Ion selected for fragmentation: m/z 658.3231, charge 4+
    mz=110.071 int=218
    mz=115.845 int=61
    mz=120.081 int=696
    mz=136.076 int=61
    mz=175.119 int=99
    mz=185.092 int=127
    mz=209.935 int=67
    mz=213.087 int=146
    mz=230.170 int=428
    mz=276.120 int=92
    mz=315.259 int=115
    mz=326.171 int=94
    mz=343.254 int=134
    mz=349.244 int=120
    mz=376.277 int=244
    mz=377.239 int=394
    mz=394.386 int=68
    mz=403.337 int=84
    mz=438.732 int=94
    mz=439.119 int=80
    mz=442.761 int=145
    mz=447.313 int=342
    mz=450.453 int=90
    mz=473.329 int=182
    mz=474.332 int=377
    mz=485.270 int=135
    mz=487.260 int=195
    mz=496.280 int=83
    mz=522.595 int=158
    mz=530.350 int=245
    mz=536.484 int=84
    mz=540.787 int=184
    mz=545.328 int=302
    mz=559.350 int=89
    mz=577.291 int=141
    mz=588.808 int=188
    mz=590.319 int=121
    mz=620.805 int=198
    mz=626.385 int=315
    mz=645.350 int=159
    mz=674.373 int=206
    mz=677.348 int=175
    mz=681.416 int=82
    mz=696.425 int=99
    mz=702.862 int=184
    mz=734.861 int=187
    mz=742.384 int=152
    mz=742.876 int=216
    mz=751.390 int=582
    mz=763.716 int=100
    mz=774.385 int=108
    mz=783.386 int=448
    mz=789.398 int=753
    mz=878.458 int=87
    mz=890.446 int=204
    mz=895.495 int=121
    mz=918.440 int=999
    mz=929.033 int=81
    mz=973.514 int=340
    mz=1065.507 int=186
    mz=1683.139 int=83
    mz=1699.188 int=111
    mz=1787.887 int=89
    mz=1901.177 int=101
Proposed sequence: [TMT6plex]-FPAEDEFPDLSGHNNHM[Oxidation]AK[TMT6plex]
Confidence in the match: 0.99
Alternative assignments: none
Mods: a TMT 6/10/11-plex tag on the N-terminus, oxidation on M17 and a TMT 6/10/11-plex tag on K19
Calculated monoisotopic mass: 2629.2637 Da
Explained intensity: 65%
Bond coverage: 12 of 18
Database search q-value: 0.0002
Source protein: Creatine kinase B-type (CKB, A0ABI7XBY7)
Residues: 97-115
Protein's organism: Felis catus
Fragment ions:
- 110.071: imm H
- 120.081: imm F
- 185.092: internal PD-28
- 213.087: internal PD
- 230.170: whole tag
- 326.171: internal PDL
- 349.244: a1
- 376.277: y1
- 377.239: b1
- 447.313: y2
- 522.595: y12(3+)
- 530.350: y3-64
- 545.328: b3
- 577.291: y8(2+)
- 588.808: y9-64(2+)
- 620.805: y9(2+)
- 645.350: y10-64(2+)
- 674.373: b4
- 677.348: y10(2+)
- 702.862: y11-64(2+)
- 734.861: y11(2+)
- 751.390: y12-64(2+)
- 774.385: y12-18(2+)
- 783.386: y12(2+)
- 789.398: b5
- 890.446: a6
- 895.495: y6-64
- 918.440: b6
- 1065.507: b7

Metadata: Sample: Felis catus. Experimental condition: material: kidney medulla. For digestion, trypsin was used. Measured on Orbitrap Fusion Lumos.